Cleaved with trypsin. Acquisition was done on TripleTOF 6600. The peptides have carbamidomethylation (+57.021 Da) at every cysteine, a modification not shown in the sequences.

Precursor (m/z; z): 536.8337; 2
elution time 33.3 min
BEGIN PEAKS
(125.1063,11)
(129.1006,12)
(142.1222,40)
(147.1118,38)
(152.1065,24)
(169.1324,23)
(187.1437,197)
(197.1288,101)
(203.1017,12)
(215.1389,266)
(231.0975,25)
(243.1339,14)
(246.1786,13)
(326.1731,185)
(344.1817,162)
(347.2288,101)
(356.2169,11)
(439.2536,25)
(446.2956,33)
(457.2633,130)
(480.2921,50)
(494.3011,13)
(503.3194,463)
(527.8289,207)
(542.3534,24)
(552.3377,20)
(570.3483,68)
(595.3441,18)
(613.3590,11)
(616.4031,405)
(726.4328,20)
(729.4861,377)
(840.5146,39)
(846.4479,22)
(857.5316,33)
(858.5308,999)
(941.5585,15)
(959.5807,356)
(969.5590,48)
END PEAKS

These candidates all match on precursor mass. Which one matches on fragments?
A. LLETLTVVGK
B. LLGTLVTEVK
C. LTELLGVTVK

Selected: C, LTELLGVTVK.

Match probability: 0.99
Assigned peaks: 147.1118 [y1], 246.1786 [y2], 347.2288 [y3], 446.2956 [y4], 503.3194 [y5], 616.4031 [y6], 729.4861 [y7], 858.5308 [y8], 959.5807 [y9], 480.2921 [y9²⁺], 215.1389 [b2], 344.1817 [b3], 457.2633 [b4], 570.3483 [b5], 726.4328 [b7], 129.1006 [y1-H2O], 840.5146 [y8-H2O], 941.5585 [y9-H2O], 197.1288 [b2-H2O], 326.1731 [b3-H2O], 439.2536 [b4-H2O], 552.3377 [b5-H2O], 187.1437 [a2], 542.3534 [a5], 527.8289 [precursor-H2O²⁺], 203.1017 [int. TE-CO], 231.0975 [int. TE], 243.1339 [int. EL], 356.2169 [int. ELL]